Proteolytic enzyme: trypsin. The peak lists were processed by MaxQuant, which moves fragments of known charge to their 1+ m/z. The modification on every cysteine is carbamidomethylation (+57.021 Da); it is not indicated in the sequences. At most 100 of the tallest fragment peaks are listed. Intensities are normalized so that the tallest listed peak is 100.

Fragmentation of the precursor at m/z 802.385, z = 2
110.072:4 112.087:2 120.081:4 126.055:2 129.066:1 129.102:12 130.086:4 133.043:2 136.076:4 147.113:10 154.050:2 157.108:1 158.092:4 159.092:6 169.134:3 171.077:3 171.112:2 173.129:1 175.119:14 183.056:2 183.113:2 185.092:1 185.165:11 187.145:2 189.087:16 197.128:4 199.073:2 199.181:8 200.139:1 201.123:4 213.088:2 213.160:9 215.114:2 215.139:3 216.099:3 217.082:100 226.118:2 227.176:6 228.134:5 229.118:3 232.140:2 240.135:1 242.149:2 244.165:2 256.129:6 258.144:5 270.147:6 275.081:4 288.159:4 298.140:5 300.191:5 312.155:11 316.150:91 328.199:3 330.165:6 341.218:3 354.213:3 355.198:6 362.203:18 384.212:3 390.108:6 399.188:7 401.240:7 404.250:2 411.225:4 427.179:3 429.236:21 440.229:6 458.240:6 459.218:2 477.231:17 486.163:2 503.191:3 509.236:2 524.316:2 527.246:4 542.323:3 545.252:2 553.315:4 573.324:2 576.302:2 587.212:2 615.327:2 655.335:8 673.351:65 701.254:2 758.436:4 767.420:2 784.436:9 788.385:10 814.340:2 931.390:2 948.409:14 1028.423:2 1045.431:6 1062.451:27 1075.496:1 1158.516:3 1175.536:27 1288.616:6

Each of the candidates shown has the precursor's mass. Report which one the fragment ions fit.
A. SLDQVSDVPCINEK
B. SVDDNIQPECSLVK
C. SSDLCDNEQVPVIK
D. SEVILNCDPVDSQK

D: SEVILNCDPVDSQK. The number of matched b and y ions is 4 for A, 1 for B, 1 for C and 14 for D.

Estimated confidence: 99%
Assigned peaks: 147.113 is y(1), 362.203 is y(3), 477.231 is y(4), 576.302 is y(5), 673.351 is y(6), 788.385 is y(7), 948.409 is y(8), 1062.451 is y(9), 1175.536 is y(10), 1288.616 is y(11), 217.082 is b(2), 316.150 is b(3), 429.236 is b(4), 542.323 is b(5), 129.102 is y(1)-H2O, 130.086 is y(1)-NH3, 258.144 is y(2)-NH3, 459.218 is y(4)-H2O, 655.335 is y(6)-H2O, 931.390 is y(8)-NH3, 1045.431 is y(9)-NH3, 1158.516 is y(10)-NH3, 199.073 is b(2)-H2O, 298.140 is b(3)-H2O, 411.225 is b(4)-H2O, 189.087 is a(2), 288.159 is a(3), 401.240 is a(4), 169.134 is int. PV-CO, 185.092 is int. DP-CO, 185.165 is int. VI-CO, 197.128 is int. PV, 199.181 is int. IL-CO, 200.139 is int. LN-CO, 201.123 is int. EV-CO, 213.088 is int. DP, 213.160 is int. VI, 216.099 is int. SQ, 227.176 is int. IL, 228.134 is int. LN, 229.118 is int. EV, 275.081 is int. NC, 312.155 is int. DPV, 341.218 is int. ILN, 390.108 is int. NCD, 399.188 is int. PVDS, 503.191 is int. LNCD, 527.246 is int. PVDSQ, 133.043 is C(cam) immonium